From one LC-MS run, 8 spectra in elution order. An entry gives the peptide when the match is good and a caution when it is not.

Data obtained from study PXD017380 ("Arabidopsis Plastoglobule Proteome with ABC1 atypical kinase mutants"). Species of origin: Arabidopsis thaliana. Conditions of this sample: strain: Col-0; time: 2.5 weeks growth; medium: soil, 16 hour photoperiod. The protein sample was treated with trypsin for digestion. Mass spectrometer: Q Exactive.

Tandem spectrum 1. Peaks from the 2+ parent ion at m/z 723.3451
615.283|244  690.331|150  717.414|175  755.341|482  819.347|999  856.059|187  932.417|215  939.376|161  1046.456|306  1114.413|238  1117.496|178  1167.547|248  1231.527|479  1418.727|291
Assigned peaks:
m/z 615.283: y5
m/z 819.347: y7
m/z 932.417: y8
m/z 1046.456: y9
m/z 1117.496: y10
m/z 1231.527: y11
m/z 1167.547: y11-CH4SO
Match: TINANIGM(ox)FGTM(diox)K
Probability correct: 0.85
Chemical formula: C60H100N16O21S2 | Precursor error: +4.6 ppm | Explained intensity: 61% | Cleavages seen: 6 of 12 | Protein: ATP synthase subunit b, chloroplastic (atpF, P56759) | Organism: Arabidopsis thaliana

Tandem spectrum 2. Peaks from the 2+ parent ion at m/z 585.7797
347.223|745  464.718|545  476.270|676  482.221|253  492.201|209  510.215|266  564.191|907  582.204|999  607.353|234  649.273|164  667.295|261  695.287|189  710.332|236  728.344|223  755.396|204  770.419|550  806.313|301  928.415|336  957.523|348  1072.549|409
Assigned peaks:
m/z 347.223: y3
m/z 476.270: y4
m/z 728.344: y6
m/z 928.415: y8
m/z 464.718: y8++
m/z 582.204: b5
m/z 695.287: b6
m/z 710.332: y6-H2O
m/z 564.191: b5-H2O
m/z 806.313: b7-H2O
m/z 667.295: a6
Match: ELAEDIESLK, carrying an aluminium ion in place of three protons (+23.958 Da) at an undetermined site
Probability correct: 0.90

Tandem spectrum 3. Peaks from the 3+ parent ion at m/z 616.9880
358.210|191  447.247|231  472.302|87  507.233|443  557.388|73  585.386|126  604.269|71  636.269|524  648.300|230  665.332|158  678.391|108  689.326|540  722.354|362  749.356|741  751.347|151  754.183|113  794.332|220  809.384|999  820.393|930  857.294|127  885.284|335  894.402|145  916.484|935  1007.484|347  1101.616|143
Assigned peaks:
m/z 636.269: y5
m/z 749.356: y6
m/z 820.393: y7
m/z 585.386: b5
m/z 916.484: b8
m/z 557.388: a5
Match: KVPFISEDIALEC(cam)E(me)GK
Probability correct: 0.35

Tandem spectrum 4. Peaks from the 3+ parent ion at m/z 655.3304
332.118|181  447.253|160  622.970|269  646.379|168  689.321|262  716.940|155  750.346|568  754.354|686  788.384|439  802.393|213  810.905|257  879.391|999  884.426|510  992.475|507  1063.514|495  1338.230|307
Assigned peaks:
m/z 447.253: y4
m/z 750.346: y6
m/z 879.391: y7
m/z 992.475: y8
m/z 1063.514: y9
m/z 754.354: y13++
m/z 884.426: y15++
m/z 788.384: b7
m/z 689.321: int. PFISED
Match: VPFISEDIALEC(cam)E(me)GKDK
Probability correct: 0.75
Runners-up: VPFISEDIALEC(cam)EGKD(me)K, 0.10
The site of the modification is ambiguous.
Protein: Photosystem I reaction center subunit N, chloroplastic (PSAN, P49107) | Organism: Arabidopsis thaliana

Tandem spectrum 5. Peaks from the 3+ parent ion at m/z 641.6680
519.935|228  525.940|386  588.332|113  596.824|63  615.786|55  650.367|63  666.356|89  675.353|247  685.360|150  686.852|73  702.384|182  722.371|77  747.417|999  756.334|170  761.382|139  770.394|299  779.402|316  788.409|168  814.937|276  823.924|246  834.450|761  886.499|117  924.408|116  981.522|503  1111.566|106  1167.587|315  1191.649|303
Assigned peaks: none
Match: unidentified

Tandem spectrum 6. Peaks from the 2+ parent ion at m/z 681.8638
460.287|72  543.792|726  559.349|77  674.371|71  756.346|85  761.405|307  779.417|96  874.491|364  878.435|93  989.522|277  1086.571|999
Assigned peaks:
m/z 559.349: y5
m/z 674.371: y6
m/z 761.405: y7
m/z 874.491: y8
m/z 989.522: y9
m/z 1086.571: y10
m/z 543.792: y10++
Match: YLPDLSDVELAK
Probability correct: 0.99
Chemical formula: C62H99N13O21 | Precursor error: +3.8 ppm | Explained intensity: 89% | Cleavages seen: 6 of 11

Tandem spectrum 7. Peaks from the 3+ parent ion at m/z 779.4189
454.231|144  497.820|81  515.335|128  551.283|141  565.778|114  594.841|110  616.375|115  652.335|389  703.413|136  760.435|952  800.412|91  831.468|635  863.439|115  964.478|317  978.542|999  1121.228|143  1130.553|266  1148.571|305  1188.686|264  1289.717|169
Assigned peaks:
m/z 515.335: y5
m/z 616.375: y6
m/z 703.413: y7
m/z 760.435: y8
m/z 831.468: y9
m/z 978.542: y10
m/z 1188.686: y12
m/z 594.841: y12++
m/z 652.335: b6
m/z 863.439: b8
m/z 964.478: b9
m/z 1148.571: b11
m/z 1130.553: b11-H2O
m/z 454.231: int. PQLD
m/z 551.283: int. PPQLD
Match: TPPQLDPNTPSPIFAGSTGGLLR
Probability correct: 0.90
Chemical formula: C104H166N28O33 | Precursor error: +7.6 ppm | Explained intensity: 89% | Cleavages seen: 10 of 22

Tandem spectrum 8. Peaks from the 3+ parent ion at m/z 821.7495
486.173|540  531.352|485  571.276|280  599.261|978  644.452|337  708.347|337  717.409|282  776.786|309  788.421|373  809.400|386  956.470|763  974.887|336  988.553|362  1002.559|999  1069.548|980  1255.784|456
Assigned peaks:
m/z 531.352: y5
m/z 486.173: b4
m/z 599.261: b5
m/z 809.400: b7
m/z 956.470: b8
m/z 1069.548: b9
Match: SC(pam)SHIPLFIYNEDNDIGTIIK
Probability correct: 0.35